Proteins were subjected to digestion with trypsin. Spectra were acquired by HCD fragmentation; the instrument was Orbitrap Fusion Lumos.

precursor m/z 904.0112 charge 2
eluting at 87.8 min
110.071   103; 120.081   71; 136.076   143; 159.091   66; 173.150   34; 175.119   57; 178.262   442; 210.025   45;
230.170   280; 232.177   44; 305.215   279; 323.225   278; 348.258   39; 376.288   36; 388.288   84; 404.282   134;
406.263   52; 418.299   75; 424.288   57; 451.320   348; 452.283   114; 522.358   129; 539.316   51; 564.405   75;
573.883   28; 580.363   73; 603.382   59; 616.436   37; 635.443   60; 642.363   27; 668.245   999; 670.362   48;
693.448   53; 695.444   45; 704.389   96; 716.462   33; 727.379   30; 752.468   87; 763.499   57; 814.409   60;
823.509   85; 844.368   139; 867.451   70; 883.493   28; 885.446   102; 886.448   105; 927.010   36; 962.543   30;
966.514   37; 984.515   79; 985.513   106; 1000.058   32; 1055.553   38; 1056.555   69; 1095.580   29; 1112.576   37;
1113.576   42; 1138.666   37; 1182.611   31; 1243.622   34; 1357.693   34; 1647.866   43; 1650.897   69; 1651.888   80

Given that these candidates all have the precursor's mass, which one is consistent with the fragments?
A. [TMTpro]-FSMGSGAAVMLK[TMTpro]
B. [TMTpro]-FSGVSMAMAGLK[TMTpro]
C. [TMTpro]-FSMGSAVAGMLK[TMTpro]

C fits best.

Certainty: secure
Fragment annotation:
451.320	y1
305.215	whole tag
452.283	b1
886.448	b6+i
885.446	b6
752.468	y4
823.509	y5
984.515	b7
564.405	y2
120.081	immonium F
814.409	b5
424.288	a1
539.316	b2
670.362	b3
695.444	y3
1113.576	b9+i
1055.553	b8
1112.576	b9
966.514	b7-18
1243.622	b10
727.379	b4
642.363	a3